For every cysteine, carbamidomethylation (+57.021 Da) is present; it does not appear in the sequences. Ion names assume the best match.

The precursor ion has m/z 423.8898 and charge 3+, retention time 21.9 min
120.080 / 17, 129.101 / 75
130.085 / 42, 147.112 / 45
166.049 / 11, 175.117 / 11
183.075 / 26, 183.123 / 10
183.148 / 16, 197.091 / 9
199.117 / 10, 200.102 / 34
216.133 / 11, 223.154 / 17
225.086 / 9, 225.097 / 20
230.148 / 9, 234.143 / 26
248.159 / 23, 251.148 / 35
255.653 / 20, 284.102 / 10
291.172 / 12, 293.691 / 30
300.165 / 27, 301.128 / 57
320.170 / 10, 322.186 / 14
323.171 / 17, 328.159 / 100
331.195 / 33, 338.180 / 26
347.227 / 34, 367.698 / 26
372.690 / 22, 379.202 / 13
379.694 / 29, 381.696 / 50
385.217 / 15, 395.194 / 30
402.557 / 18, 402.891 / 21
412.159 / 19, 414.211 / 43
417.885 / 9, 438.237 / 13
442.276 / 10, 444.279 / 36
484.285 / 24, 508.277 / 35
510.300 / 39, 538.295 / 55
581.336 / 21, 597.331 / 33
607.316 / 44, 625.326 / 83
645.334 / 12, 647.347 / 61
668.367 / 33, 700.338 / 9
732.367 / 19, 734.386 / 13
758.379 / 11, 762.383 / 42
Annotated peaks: 328.16 = b2+, 625.33 = b5+, 129.10 = y1-H2O+, 538.30 = b4+, 381.70 = b6++, 147.11 = y1+, 607.32 = b5-H2O+, 130.09 = y1-NH3+, 762.38 = b6+, 510.30 = a4+, 444.28 = y4-CH4SO+, 508.28 = y4+, 331.20 = y3-CH4SO+, 668.37 = y6-CH4SO+, 597.33 = a5+, 395.19 = y3+, 300.17 = a2+, 338.18 = int(ISH), 248.16 = y2+, 372.69 = b6-H2O++, 581.34 = y5-CH4SO+, 402.89 = precursor-CH4SO+++ isotope, 732.37 = y6+, 402.56 = precursor-CH4SO+++, 323.17 = y5++, 438.24 = b7++, 734.39 = a6+, 291.17 = y5-CH4SO++, 645.33 = y5+, 199.12 = b1+, 320.17 = int(ISH-H2O), 417.89 = precursor-H2O+++, 230.15 = y2-H2O+
Best candidate: [Acetyl]-REPISHIM[Oxidation]TK
Match confidence: 85%
Other possibilities: n/a
Formula: C54H92N16O17S
Calculated mass: 1268.6547 Da
Explained intensity: 61%
Taxon: Flavobacterium johnsoniae
Measured neutral mass: 1268.648 Da

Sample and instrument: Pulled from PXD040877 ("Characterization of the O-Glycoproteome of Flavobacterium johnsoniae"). Organism: Flavobacterium johnsoniae UW101. Recorded for this sample: strain: UW101; material: soluble fraction; extract: SDS-PAGE gel bands, trypsin digest. Proteins were cut into peptides with trypsin. Acquired on Orbitrap Fusion Lumos.